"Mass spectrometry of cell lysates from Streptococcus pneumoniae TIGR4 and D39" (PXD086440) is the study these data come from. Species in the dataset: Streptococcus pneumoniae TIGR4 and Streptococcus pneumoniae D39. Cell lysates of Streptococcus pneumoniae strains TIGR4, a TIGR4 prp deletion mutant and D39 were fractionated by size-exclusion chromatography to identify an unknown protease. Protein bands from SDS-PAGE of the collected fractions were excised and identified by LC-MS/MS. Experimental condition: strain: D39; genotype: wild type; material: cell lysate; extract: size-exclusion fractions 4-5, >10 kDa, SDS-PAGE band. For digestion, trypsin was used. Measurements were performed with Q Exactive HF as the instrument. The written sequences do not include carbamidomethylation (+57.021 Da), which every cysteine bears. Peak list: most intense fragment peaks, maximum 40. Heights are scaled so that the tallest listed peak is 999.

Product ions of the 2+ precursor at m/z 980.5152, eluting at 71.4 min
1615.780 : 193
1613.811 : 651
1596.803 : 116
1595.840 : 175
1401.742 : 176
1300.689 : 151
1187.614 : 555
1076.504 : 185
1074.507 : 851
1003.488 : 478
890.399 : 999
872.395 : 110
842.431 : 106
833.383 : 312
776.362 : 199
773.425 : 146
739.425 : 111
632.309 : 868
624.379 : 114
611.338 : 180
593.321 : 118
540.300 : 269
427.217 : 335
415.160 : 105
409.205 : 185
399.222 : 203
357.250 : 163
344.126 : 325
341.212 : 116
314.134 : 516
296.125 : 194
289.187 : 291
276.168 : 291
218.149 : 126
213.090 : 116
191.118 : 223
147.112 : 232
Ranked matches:
1. AFKPDTIIALGGGSPMDAAK (prob. 0.99)
Mods: none
Elemental formula: C87H142N22O27S
Theoretical neutral mass: 1959.0135 Da
Backbone bonds with an ion: 13 of 19
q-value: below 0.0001
Protein's organism: Streptococcus pneumoniae
Residues the ladder does not order: A1-K3, P4-D5, G13-S14, P15-D17
Interpreted peaks:
  147.112 y(1)
  218.149 y(2)
  289.187 y(3)
  632.309 y(6)
  776.362 y(8)
  833.383 y(9)
  890.399 y(10)
  1003.488 y(11)
  1074.507 y(12)
  1187.614 y(13)
  1300.689 y(14)
  1401.742 y(15)
  1613.811 y(17)
  773.425 b(7)
  872.395 y(10)-H2O
  1595.840 y(17)-H2O
  1596.803 y(17)-NH3
  191.118 a(2)
  296.125 internal PDT-H2O
  314.134 internal PDT
  344.126 internal PMD
  427.217 internal PDTI
  540.300 internal PDTII
  611.338 internal PDTIIA